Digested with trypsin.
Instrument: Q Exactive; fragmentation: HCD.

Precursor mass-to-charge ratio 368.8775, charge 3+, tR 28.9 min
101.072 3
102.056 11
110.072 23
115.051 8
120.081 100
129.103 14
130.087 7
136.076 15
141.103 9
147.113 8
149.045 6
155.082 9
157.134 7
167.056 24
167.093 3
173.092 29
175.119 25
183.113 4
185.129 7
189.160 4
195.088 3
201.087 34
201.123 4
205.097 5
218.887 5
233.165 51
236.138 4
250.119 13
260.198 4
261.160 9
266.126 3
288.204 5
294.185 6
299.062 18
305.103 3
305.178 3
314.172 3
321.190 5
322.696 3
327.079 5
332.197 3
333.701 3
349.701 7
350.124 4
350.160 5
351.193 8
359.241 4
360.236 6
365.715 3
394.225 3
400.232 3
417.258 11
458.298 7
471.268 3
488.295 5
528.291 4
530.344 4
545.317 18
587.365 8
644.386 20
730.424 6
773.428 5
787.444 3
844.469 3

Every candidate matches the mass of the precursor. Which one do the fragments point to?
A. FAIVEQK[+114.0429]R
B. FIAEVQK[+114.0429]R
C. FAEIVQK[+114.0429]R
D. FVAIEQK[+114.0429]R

Answer: B

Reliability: 0.99
Explained peaks: {"imm. Q": 101.072, "imm. E": 102.056, "imm. F": 120.081, "y1+": 175.119, "a2+": 233.165, "b2+": 261.160, "IAE internal": 314.172, "y4++": 322.696, "b3+": 332.197, "y2-NH3+": 400.232, "y2+": 417.258, "y3-NH3+": 528.291, "y3+": 545.317, "y4+": 644.386, "y5+": 773.428, "y6+": 844.469}